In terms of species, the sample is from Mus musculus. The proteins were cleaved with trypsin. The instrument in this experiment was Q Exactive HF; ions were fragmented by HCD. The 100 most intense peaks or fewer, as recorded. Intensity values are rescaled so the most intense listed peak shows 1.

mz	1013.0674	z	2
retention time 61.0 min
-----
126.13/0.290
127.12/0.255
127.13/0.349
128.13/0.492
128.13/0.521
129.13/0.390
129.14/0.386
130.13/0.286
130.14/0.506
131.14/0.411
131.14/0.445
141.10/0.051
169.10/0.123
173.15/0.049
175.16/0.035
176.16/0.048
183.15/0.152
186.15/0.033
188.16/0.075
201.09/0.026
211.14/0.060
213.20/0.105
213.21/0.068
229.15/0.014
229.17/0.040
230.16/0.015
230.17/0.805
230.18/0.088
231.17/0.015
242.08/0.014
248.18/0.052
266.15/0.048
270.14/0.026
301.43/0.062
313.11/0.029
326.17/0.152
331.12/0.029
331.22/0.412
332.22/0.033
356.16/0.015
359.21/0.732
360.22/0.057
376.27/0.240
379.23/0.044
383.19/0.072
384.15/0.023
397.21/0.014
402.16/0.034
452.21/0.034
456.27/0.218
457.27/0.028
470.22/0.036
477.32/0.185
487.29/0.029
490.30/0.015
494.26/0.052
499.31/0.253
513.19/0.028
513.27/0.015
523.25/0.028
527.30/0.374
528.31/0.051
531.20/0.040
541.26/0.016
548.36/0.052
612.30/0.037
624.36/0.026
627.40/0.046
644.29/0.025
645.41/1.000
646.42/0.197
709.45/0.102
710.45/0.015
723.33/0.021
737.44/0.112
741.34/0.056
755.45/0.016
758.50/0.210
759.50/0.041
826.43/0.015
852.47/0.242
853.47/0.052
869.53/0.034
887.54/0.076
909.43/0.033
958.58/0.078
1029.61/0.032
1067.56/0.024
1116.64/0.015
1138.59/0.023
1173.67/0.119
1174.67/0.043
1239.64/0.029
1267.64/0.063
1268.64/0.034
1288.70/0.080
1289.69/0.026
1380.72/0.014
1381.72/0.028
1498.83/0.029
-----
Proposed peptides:
#1 [+229.1629]-EPAPLN[+0.9840]GSAAELPATK[+229.1629] | 0.99
Theoretical neutral mass: 2024.1196 Da
Error: +0.3 ppm
Cleavages seen: 15 of 15
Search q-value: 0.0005
Protein: Paralemmin-1 (Palm, Q9Z0P4)
Position in protein: 338-353
Species: Mus musculus
Observed mass: 2024.120 Da
Order taken from the database: none
Annotation: reporter ion (126.13) | reporter ion (127.12) | reporter ion (127.13) | reporter ion (128.13) | reporter ion (128.13) | reporter ion (129.13) | reporter ion (129.14) | reporter ion (130.13) | reporter ion (130.14) | reporter ion (131.14) | reporter ion (131.14) | internal PA-CO (141.10) | internal PA (169.10) | internal PL-CO (183.15) | internal AE (201.09) | internal PL (211.14) | tag ion (230.17) | tag ion isotope (231.17) | internal PAP (266.15) | internal PAT (270.14) | internal PLN[+0.9840] (326.17) | internal N[+0.9840]GSA (331.12) | a1+ (331.22) | a1+ isotope (332.22) | b1+ (359.21) | b1+ isotope (360.22) | y1+ (376.27) | internal PAPL (379.23) | internal PLN[+0.9840]G (383.19) | internal APLN[+0.9840] (397.21) | b2+ (456.27) | b2+ isotope (457.27) | internal PLN[+0.9840]GS (470.22) | y2+ (477.32) | internal PAPLN[+0.9840] (494.26) | a3+ (499.31) | b3+ (527.30) | b3+ isotope (528.31) | internal PLN[+0.9840]GSA (541.26) | y3+ (548.36) | b4+ (624.36) | y4-H2O+ (627.40) | y4+ (645.41) | y4+ isotope (646.42) | a5+ (709.45) | a5+ isotope (710.45) | b5+ (737.44) | y5+ (758.50) | y5+ isotope (759.50) | b6+ (852.47) | b6+ isotope (853.47) | y6-H2O+ (869.53) | y6+ (887.54) | y7+ (958.58) | y8+ (1029.61) | b9+ (1067.56) | y9+ (1116.64) | b10+ (1138.59) | y10+ (1173.67) | y10+ isotope (1174.67) | a11+ (1239.64) | b11+ (1267.64) | b11+ isotope (1268.64) | y11+ (1288.70) | y11+ isotope (1289.69) | b12+ (1380.72) | y13+ (1498.83)